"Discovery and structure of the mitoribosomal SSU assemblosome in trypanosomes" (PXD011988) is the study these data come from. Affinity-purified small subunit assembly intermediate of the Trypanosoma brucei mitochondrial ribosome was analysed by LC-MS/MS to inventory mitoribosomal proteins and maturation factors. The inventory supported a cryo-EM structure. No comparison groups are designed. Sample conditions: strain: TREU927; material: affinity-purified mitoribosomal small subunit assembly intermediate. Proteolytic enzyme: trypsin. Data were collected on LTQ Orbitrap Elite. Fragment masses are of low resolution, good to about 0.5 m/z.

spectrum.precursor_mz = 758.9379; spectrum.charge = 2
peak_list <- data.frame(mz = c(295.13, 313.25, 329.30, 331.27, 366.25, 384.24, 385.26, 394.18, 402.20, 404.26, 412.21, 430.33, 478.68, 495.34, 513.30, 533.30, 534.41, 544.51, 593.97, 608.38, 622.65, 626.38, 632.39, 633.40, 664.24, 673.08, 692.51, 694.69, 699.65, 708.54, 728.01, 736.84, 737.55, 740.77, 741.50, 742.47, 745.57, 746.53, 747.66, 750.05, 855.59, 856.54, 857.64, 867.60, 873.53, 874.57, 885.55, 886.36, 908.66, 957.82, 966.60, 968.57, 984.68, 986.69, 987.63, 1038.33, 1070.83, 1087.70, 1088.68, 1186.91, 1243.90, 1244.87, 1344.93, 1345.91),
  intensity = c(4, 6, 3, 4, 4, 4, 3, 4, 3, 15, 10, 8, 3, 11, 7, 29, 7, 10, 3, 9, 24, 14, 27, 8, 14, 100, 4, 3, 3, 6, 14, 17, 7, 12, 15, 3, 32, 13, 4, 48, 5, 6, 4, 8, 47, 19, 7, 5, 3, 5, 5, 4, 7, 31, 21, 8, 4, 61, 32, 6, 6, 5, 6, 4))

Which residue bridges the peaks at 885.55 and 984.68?
The separation is 99.13, consistent with valine (V) at residue mass 99.07.

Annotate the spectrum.
404.26 y3+ +TKR, 533.30 y4+ +E, 632.39 y5+ +V, 745.57 y6+ +L, 873.53 y7+ +Q, 986.69 y8+ +L, 1087.70 y9+ +T, 544.51 y9++, 593.97 y10++ +V, 1243.90 y11+ +G, 622.65 y11++, 1344.93 y12+ +T, 673.08 y12++, 708.54 y13++ +A, 331.27 b4+, 430.33 b5+ +V, 885.55 b9+, 984.68 b10+ +V, 855.59 y7-H2O+, 856.54 y7-NH3+, 968.57 y8-H2O+, 313.25 b4-H2O+, 412.21 b5-H2O+, 513.30 b6-H2O+, 626.38 b7-H2O+, 867.60 b9-H2O+, 966.60 b10-H2O+, 402.20 a5+, 750.05 prec-H2O++, 534.41 y4+ isotope, 633.40 y5+ isotope, 746.53 y6+ isotope, 874.57 y7+ isotope, 886.36 b9+ isotope, 987.63 y8+ isotope, 1088.68 y9+ isotope, 1244.87 y11+ isotope, 1345.91 y12+ isotope

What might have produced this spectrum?
1) TATGVTLQLVETKR (0.99)

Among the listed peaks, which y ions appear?
y3, y4, y5, y6, y7, y8, y9, y10, y11, y12 and y13.